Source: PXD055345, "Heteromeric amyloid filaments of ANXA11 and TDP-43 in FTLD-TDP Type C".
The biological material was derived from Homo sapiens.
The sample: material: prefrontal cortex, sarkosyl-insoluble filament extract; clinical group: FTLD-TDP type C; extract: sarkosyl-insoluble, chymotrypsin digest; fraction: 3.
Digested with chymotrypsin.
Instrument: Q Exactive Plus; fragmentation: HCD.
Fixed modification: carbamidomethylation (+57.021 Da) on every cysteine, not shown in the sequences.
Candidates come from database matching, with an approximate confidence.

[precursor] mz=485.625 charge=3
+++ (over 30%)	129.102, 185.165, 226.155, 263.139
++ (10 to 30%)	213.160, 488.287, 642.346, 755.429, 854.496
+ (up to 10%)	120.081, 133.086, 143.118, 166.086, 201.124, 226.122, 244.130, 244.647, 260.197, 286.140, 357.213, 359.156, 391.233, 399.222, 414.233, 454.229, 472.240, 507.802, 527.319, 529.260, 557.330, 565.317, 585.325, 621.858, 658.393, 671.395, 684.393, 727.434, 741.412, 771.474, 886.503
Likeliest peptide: IVLDKDLGIPKPF
Conf.: 0.99
Other contenders: none in contention
Intensity explained: 77% | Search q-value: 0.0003 | Protein's organism: Homo sapiens | Neutral mass: 1453.853 Da | Peptide ends: one end was not made by the enzyme | Residues the ladder does not order: none
Marked peaks: 120.08 -> imm. F, 166.09 -> y1+, 185.17 -> a2+, 213.16 -> b2+, 226.16 -> internal PK, 244.13 -> internal DK, 244.65 -> y4++, 263.14 -> y2+, 286.14 -> internal DLG, 357.21 -> internal LDK, 359.16 -> internal DKD, 391.23 -> y3+, 399.22 -> internal DLGI, 414.23 -> internal KDLG, 472.24 -> internal LDKD, 488.29 -> y4+, 507.80 -> y9++, 565.32 -> y10++, 621.86 -> y11++, 658.39 -> y6+, 671.40 -> y12++, 684.39 -> b6+, 771.47 -> y7+, 854.50 -> b8+, 886.50 -> y8+